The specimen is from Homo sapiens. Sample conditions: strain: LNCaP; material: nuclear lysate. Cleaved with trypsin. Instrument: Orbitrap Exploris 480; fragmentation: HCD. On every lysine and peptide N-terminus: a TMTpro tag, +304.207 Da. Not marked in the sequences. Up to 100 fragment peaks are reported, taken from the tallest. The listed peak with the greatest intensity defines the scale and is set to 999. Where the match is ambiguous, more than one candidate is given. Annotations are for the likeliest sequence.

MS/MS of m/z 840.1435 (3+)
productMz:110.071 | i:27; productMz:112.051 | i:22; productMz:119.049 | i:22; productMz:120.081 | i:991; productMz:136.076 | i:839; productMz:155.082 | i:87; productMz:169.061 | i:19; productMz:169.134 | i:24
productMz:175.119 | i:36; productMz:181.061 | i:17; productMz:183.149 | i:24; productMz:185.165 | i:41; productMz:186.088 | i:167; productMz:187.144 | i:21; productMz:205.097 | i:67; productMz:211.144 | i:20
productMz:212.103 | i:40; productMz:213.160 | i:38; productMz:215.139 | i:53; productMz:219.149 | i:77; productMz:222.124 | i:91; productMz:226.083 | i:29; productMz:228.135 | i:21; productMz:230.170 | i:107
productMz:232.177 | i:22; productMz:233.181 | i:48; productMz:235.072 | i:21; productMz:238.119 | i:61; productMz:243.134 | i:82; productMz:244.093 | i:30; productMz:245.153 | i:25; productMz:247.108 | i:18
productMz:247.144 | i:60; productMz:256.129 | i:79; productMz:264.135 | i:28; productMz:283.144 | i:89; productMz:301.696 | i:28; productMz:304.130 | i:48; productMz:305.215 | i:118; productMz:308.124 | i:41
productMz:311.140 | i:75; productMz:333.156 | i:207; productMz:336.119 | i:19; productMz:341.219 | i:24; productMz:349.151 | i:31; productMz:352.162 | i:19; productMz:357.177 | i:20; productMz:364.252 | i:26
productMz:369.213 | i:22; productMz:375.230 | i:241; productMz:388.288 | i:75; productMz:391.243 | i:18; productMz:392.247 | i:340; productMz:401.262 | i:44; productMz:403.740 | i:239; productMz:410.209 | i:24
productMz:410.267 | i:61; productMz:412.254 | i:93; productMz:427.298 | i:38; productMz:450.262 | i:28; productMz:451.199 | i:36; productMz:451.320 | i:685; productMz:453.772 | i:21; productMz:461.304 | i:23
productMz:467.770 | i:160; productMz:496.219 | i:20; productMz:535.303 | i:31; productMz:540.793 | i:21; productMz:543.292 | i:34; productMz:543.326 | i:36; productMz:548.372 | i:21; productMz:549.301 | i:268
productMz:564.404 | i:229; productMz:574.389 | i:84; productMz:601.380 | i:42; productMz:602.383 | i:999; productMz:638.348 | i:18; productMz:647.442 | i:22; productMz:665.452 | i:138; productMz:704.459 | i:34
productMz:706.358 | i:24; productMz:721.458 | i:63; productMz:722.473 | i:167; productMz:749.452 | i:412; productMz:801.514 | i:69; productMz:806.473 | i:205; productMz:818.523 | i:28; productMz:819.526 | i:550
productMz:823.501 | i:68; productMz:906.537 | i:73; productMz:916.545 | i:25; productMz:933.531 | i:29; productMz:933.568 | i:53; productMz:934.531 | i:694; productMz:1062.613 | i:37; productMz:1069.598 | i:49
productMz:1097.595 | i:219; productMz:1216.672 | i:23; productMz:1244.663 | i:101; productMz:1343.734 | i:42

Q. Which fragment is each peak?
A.
120.081	imm F
136.076	imm Y
155.082	int(PG)
183.149	int(PL-28)
185.165	int(VL-28)
186.088	int(GQ)
187.144	int(TI-28)
205.097	int(FG)
211.144	int(PL)
212.103	int(NP)
213.160	int(VL)
215.139	int(TI)
219.149	int(FV-28)
226.083	int(EN-18)
238.119	int(PGT-18)
243.134	int(LE)
244.093	int(EN)
247.144	int(FV)
256.129	int(PGT)
283.144	int(YF-28)
305.215	tag ion
311.140	int(YF)
333.156	int(FGQ)
349.151	int(GQY)
357.177	int(LEN)
364.252	a1
369.213	int(PGTI)
392.247	b1
401.262	y5-18(2+)
410.209	int(YFV)
410.267	y5(2+)
451.320	y1
461.304	a2
496.219	int(FGQY)
543.292	int(PLFGQ)
564.404	y2
574.389	a3
602.383	b3
647.442	y3-18
665.452	y3
704.459	y4-18
706.358	int(PLFGQY)
721.458	a4
722.473	y4
749.452	b4
801.514	y5-18
806.473	b5
819.526	y5
906.537	a6
916.545	y6-17
933.568	y6
934.531	b6
1062.613	y7
1069.598	a7
1097.595	b7
1216.672	a8
1244.663	b8
1343.734	b9

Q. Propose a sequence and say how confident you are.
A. SPLFGQYFVLENPGTIK 99%

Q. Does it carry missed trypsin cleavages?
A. No.

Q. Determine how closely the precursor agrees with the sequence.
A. Theoretical m/z = 840.1449, thus error = -1.7 ppm.

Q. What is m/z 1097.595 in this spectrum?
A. That's b7 at m/z 1097.595, in other words the first 7 residues (SPLFGQY), charge 1+.

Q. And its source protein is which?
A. Mitochondrial amidoxime-reducing component 1 (MTARC1, Q5VT66), residues 311 to 327.